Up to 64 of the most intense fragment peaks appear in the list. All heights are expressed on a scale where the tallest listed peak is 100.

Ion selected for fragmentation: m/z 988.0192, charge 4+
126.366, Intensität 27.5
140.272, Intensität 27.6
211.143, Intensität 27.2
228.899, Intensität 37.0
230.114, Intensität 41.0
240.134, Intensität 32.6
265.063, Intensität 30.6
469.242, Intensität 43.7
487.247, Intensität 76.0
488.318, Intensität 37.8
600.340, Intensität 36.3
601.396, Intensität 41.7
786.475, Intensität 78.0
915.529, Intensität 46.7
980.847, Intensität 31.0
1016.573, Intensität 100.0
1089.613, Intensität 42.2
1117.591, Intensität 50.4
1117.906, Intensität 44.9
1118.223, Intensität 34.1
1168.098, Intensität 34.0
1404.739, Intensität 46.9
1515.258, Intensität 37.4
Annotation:
y_4	488.318
y_5 +I	601.396
y_7 +GQ	786.475
y_8 +E	915.529
y_9 +T	1016.573
y_25^2+	1404.739
b_5	487.247
b_6 +I	600.340
b_3-H2O	240.134
b_5-H2O	469.242
int(IP)	211.143
int(TQ)	230.114
ID: GSITQIPILSMPEDDKTHPIPDLTGYITEGQIILSR
Certainty: 0.60

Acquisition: Biological source: Eubacterium maltosivorans. Sample details: material: cells; medium: basal medium with 2.5 g/L peptone and 2.5 g/L yeast extract; time: late exponential phase. Digestion protease: trypsin. MS2 spectra: HCD, acquired on Orbitrap Exploris 480.